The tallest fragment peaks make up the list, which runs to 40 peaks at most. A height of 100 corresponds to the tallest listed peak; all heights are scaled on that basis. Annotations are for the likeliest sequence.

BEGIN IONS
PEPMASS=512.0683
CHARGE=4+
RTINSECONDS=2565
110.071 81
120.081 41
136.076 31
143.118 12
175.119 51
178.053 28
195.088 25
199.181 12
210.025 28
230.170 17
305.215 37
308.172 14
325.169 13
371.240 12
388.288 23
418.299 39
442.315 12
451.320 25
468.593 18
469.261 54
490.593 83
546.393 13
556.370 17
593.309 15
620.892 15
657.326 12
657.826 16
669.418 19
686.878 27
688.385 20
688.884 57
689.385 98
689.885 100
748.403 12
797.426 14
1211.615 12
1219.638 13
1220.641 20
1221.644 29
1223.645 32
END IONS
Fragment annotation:
| m/z | ion |
|---|---|
| 451.320 | y1 +K[TMTpro] |
| 442.315 | y2 2+ +K[TMTpro] |
| 556.370 | y4 2+ +EV |
| 620.892 | y5 2+ +E |
| 669.418 | y6 2+ +P |
| 305.215 | whole tag |
Candidates, best first:
1. K[TMTpro]SSTPEEVK[TMTpro]K[TMTpro] (likely)
2. [TMTpro]-KSSTPEEVK[TMTpro]K[TMTpro] (long shot)
Source protein: Cofilin-1 (Cfl1, P18760) | Residues: 22-31 | Species: Mus musculus | Measured neutral mass: 2044.244 Da

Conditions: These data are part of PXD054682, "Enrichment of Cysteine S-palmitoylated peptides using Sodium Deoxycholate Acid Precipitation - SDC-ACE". The study covers Acyrthosiphon pisum and Mus musculus. The sample: material: tissue membrane protein fraction (pooled TMT mix of six tissues); tmt channels: kidney, heart, brain, liver, brown adipose tissue, white adipose tissue (2 replicates each), tissue mixture; extract: SDC-ACE enriched de-palmitoylated peptides; method: TMTpro labelling, high pH RP fractionation, Orbitrap Exploris 480, HCD; fraction: high pH fraction 05. Digested with trypsin. The fragments were produced by HCD.